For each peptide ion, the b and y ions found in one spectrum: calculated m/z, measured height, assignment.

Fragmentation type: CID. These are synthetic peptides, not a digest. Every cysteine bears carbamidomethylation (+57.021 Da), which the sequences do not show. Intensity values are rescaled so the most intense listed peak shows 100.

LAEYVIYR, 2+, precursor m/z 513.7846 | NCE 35
175.1190 [10] [y1]
185.1284 [38] [b2]
275.6710 [1] [y4++]
314.1711 [24] [b3]
338.1823 [58] [y2]
357.2027 [1] [y5++]
421.7240 [16] [y6++]
451.2664 [66] [y3]
457.2425 [3] [y7++]
477.2344 [25] [b4]
550.3348 [47] [y4]
576.3028 [42] [b5]
689.3868 [34] [b6]
713.3981 [80] [y5]
842.4407 [100] [y6]
852.4502 [8] [b7]

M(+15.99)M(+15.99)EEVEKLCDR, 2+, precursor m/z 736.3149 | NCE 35
295.0781 [22] [b2]
450.1765 [44] [y3]
553.1633 [22] [b4]
563.2606 [44] [y4]
589.2795 [33] [y9++]
662.7972 [22] [y10++]
691.3556 [100] [y5]
781.2743 [22] [b6]
820.3982 [44] [y6]
919.4666 [22] [y7]
1022.4533 [11] [b8]
1048.5092 [22] [y8]
1177.5518 [22] [y9]
1297.5109 [33] [b10]

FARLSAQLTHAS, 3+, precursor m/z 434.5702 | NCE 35
177.0870 [3] [y2]
219.1128 [7] [b2]
244.6526 [1] [b4++]
264.6425 [10] [y5++]
288.1686 [7] [b5++]
314.1459 [18] [y3]
323.6872 [17] [b6++]
328.6718 [18] [y6++]
364.1903 [12] [y7++]
375.2139 [6] [b3]
387.7165 [84] [b7++]
407.7063 [13] [y8++]
415.1936 [84] [y4]
444.2585 [12] [b8++]
464.2484 [2] [y9++]
488.2980 [22] [b4]
494.7823 [12] [b9++]
528.2776 [100] [y5]
542.2989 [38] [y10++]
563.3118 [15] [b10++]
575.3300 [16] [b5]
577.8174 [13] [y11++]
598.8304 [12] [b11++]
646.3671 [33] [b6]
656.3362 [15] [y6]
727.3734 [3] [y7]
774.4257 [19] [b7]

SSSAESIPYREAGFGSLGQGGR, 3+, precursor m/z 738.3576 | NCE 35
289.1619 [2] [y3]
417.2205 [4] [y4]
439.7276 [2] [y9++]
462.1831 [3] [b5]
468.2383 [2] [y10++]
474.2419 [27] [y5]
549.2151 [2] [b6]
587.3260 [7] [y6]
604.2831 [1] [b11++]
639.8017 [5] [b12++]
646.3287 [3] [y13++]
662.2991 [9] [b7]
668.3124 [6] [b13++]
674.3580 [22] [y7]
727.8604 [3] [y14++]
731.3795 [11] [y8]
770.3574 [6] [b15++]
776.3868 [100] [y15++]
813.8734 [8] [b16++]
832.9288 [14] [y16++]
870.4154 [23] [b17++]
876.4448 [26] [y17++]
878.4479 [4] [y9]
898.9261 [7] [b18++]
922.4153 [1] [b9]
935.4694 [7] [y10]
940.9661 [17] [y18++]
962.9554 [9] [b19++]
976.4847 [8] [y19++]
991.4661 [3] [b20++]
1006.5065 [1] [y11]
1019.9769 [13] [b21++]
1278.5961 [1] [b12]
1335.6176 [1] [b13]

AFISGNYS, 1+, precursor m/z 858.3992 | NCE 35
383.1561 [3] [y3]
419.2289 [3] [b4]
440.1776 [2] [y4]
476.2504 [3] [b5]
527.2096 [23] [y5]
590.2933 [20] [b6]
640.2937 [26] [y6]
753.3566 [100] [b7]
787.3621 [1] [y7]

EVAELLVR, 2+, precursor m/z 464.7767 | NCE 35
175.1190 [31] [y1]
229.1183 [8] [b2]
274.1874 [75] [y2]
300.1554 [2] [b3]
315.2027 [3] [y5++]
350.7213 [27] [y6++]
387.2714 [87] [y3]
429.1980 [3] [b4]
500.3555 [100] [y4]
542.2820 [3] [b5]
629.3981 [19] [y5]
655.3661 [4] [b6]
700.4352 [32] [y6]
754.4345 [2] [b7]

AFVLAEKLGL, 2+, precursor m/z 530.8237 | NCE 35
189.1234 [8] [y2]
219.1128 [34] [b2]
302.2074 [4] [y3]
318.1812 [54] [b3]
372.2367 [2] [y7++]
421.7709 [35] [y8++]
430.3024 [19] [y4]
431.2653 [41] [b4]
436.7657 [1] [b8++]
465.2764 [7] [b9++]
495.3051 [4] [y9++]
502.3024 [36] [b5]
559.3450 [53] [y5]
630.3821 [100] [y6]
631.3450 [44] [b6]
743.4662 [85] [y7]
759.4399 [7] [b7]
842.5346 [37] [y8]
872.5240 [31] [b8]
929.5455 [13] [b9]